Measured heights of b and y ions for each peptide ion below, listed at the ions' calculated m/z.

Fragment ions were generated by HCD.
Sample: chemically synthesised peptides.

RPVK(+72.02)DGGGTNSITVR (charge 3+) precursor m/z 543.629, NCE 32
{175.119, 6719} [y1]
{254.161, 3779} [b2]
{274.187, 1592} [y2]
{277.176, 381} [b4²⁺]
{334.690, 420} [b5²⁺]
{345.201, 547} [y6²⁺]
{353.230, 4441} [b3]
{363.201, 469} [b6²⁺]
{375.235, 10000} [y3]
{391.711, 1908} [b7²⁺]
{395.725, 260} [y7²⁺]
{420.222, 1288} [b8²⁺]
{470.746, 1450} [b9²⁺]
{488.319, 4661} [y4]
{527.767, 264} [b10²⁺]
{538.770, 117} [y11²⁺]
{553.346, 2286} [b4]
{571.283, 1757} [b11²⁺]
{575.351, 7925} [y5]
{668.373, 2988} [b5]
{678.349, 213} [b13²⁺]
{688.362, 159} [y13²⁺]
{689.394, 6108} [y6]
{725.394, 2197} [b6]
{782.416, 2766} [b7]
{790.442, 419} [y7]
{839.437, 4749} [b8]
{847.463, 1089} [y8]
{904.485, 885} [y9]
{940.485, 1565} [b9]
{961.506, 459} [y10]
{1054.528, 275} [b10]
{1076.533, 745} [y11]
{1141.560, 459} [b11]

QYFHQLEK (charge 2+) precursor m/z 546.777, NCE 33
{147.113, 10000} [y1]
{276.155, 3545} [y2]
{292.129, 1501} [b2]
{327.682, 3325} [y5²⁺]
{389.239, 3188} [y3]
{401.216, 2455} [y6²⁺]
{439.198, 787} [b3]
{473.725, 554} [b7²⁺]
{482.748, 842} [y7²⁺]
{517.298, 5947} [y4]
{576.257, 2566} [b4]
{654.357, 7021} [y5]
{704.315, 821} [b5]
{801.425, 8228} [y6]
{817.399, 447} [b6]
{946.442, 969} [b7]

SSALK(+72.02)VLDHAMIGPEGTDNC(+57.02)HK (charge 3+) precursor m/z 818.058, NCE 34
{147.113, 2644} [y1]
{175.071, 1561} [b2]
{246.108, 4893} [b3]
{284.172, 2078} [y2]
{359.193, 2100} [b4]
{512.277, 5625} [b9²⁺]
{547.796, 767} [b10²⁺]
{557.733, 6245} [y10²⁺]
{559.309, 2034} [b5]
{658.377, 1455} [b6]
{771.461, 399} [b7]
{831.341, 2104} [y7]
{886.488, 978} [b8]
{1023.547, 3164} [b9]
{1094.584, 10000} [b10]
{1114.458, 8604} [y10]
{1225.625, 9268} [b11]
{1338.709, 2729} [b12]
{1395.730, 2725} [b13]

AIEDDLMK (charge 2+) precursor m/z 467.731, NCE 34
{147.113, 10000} [y1]
{185.128, 7241} [b2]
{278.153, 3718} [y2]
{314.171, 1572} [b3]
{391.237, 1766} [y3]
{506.264, 1367} [y4]
{750.334, 5415} [y6]

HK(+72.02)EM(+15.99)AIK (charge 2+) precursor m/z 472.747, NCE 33
{147.113, 10000} [y1]
{260.197, 3965} [y2]
{331.234, 155} [y3]
{338.182, 751} [b2]
{467.225, 329} [b3]
{685.297, 2241} [b5]
{798.381, 382} [b6]

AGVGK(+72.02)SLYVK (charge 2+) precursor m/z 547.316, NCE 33
{129.066, 694} [b2]
{147.113, 2747} [y1]
{228.134, 1483} [b3]
{246.181, 1393} [y2]
{285.156, 466} [b4]
{405.242, 303} [y6²⁺]
{409.245, 1343} [y3]
{433.753, 460} [y7²⁺]
{474.263, 238} [b9²⁺]
{483.287, 543} [y8²⁺]
{485.272, 205} [b5]
{511.798, 102} [y9²⁺]
{522.329, 647} [y4]
{609.361, 3486} [y5]
{809.477, 1377} [y6]
{866.498, 10000} [y7]
{965.567, 909} [y8]
{1022.588, 687} [y9]

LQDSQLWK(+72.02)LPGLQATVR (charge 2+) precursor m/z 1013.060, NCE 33
{175.119, 4526} [y1]
{242.150, 2399} [b2]
{357.177, 2664} [b3]
{444.209, 1401} [b4]
{536.277, 712} [b8²⁺]
{572.267, 612} [b5]
{687.415, 498} [y6]
{841.489, 10000} [y8]
{871.431, 1202} [b7]
{954.573, 4360} [y9]
{1154.689, 9131} [y10]
{1184.631, 603} [b9]
{1340.769, 3823} [y11]
{1453.853, 1384} [y12]

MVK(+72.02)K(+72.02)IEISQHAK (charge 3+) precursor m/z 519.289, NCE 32
{147.113, 5806} [y1]
{178.108, 262} [y3²⁺]
{218.150, 4954} [y2]
{231.116, 2365} [b2]
{285.653, 1104} [y5²⁺]
{316.178, 3311} [b4²⁺]
{342.195, 1096} [y6²⁺]
{355.209, 3867} [y3]
{372.720, 134} [b5²⁺]
{431.232, 4858} [b3]
{437.241, 256} [b6²⁺]
{463.259, 1495} [y8²⁺]
{483.267, 1310} [y4]
{563.317, 997} [y9²⁺]
{570.299, 10000} [y5]
{631.348, 6055} [b4]
{663.375, 2629} [y10²⁺]
{669.858, 184} [b10²⁺]
{683.383, 7646} [y6]
{705.376, 1194} [b11²⁺]
{712.909, 811} [y11²⁺]
{744.432, 2776} [b5]
{812.426, 5713} [y7]
{873.475, 548} [b6]
{925.510, 3420} [y8]
{986.559, 83} [b7]
{1125.626, 751} [y9]

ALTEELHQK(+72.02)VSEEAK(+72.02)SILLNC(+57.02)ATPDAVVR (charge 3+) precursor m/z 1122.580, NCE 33
{175.119, 10000} [y1]
{185.128, 609} [b2]
{373.256, 464} [y3]
{444.293, 2869} [y4]
{544.261, 829} [b5]
{611.327, 1074} [b10²⁺]
{656.373, 4355} [y6]
{757.420, 8726} [y7]
{794.404, 476} [b7]
{828.457, 2360} [y8]
{922.463, 1360} [b8]
{965.009, 954} [y17²⁺]
{1122.579, 4934} [b9]
{1221.647, 3242} [b10]
{1437.722, 735} [b12]
{1566.765, 861} [b13]
{1637.802, 1135} [b14]

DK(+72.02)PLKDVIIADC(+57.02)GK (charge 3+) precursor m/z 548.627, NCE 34
{147.113, 2515} [y1]
{204.134, 2627} [y2]
{316.150, 1729} [b2]
{327.695, 364} [b5²⁺]
{364.165, 397} [y3]
{385.208, 1350} [b6²⁺]
{434.742, 392} [b7²⁺]
{526.287, 8965} [b4]
{654.382, 2654} [b5]
{769.409, 10000} [b6]
{868.477, 9438} [b7]
{981.562, 3464} [b8]